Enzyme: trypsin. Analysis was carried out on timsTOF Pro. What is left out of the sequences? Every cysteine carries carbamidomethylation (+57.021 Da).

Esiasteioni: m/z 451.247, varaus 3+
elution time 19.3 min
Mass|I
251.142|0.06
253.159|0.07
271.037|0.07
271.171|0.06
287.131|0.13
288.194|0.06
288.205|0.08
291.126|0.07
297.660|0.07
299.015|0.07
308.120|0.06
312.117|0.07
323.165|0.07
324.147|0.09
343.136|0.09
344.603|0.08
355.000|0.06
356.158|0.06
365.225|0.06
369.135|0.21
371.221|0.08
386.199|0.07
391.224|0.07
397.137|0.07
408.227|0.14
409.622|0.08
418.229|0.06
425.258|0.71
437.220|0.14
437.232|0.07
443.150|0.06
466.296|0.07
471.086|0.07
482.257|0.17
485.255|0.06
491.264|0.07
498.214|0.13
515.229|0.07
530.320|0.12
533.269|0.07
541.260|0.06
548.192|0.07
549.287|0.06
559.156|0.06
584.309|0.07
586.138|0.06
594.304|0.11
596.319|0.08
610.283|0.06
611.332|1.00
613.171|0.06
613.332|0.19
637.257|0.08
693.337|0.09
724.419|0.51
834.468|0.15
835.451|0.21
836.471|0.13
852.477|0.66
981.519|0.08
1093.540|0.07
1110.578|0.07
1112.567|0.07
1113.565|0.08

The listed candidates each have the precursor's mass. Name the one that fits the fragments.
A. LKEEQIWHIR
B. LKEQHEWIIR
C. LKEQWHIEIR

A, i.e. LKEEQIWHIR.

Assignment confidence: confident
Peaks accounted for:
611.332 y4
425.258 y3
852.477 y6
724.419 y5
835.451 y6-NH3
482.257 b4-H2O
408.227 y3-NH3
594.304 y4-NH3
371.221 b3
981.519 y7
288.205 y2
1110.578 y8
491.264 y7^2
1093.540 y8-NH3
297.660 y4-NH3^2
271.171 y2-NH3
418.229 y6-NH3^2